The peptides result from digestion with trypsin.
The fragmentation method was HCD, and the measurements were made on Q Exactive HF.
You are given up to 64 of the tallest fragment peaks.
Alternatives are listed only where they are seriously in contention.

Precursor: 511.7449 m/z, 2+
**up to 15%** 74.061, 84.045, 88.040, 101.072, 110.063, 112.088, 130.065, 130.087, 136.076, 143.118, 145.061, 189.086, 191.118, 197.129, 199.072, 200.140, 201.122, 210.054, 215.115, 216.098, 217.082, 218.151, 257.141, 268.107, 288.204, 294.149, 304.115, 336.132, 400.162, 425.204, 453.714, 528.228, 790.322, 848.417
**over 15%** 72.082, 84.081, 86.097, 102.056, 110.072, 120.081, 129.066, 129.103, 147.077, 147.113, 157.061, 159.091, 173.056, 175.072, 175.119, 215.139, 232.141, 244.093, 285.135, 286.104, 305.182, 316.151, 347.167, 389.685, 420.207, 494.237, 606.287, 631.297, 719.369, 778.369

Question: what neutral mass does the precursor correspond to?
First m/z − 1.00728, then × 2: 1021.475 Da.

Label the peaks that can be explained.
86.10	L/I immonium
102.06	E immonium
606.29	y5
147.08	a2
147.11	y1
286.10	b3-H2O
129.10	y1-H2O
305.18	y3
175.07	b2
420.21	y4
719.37	y6
157.06	b2-H2O
84.08	K-NH3 immonium
159.09	W immonium
130.09	y1-NH3
84.05	E-H2O immonium
848.42	y7
304.12	b3
200.14	y2-H2O
218.15	y2
201.12	y2-NH3
88.04	D immonium

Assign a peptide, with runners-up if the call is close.
* SSEIWDSAK, probability 99%
Likely also present: DGAFHFDGR [z=2] - b2 173.06, y1 175.12, y2 232.14, b3 244.09, y3 347.17, y4 494.24, y5 631.30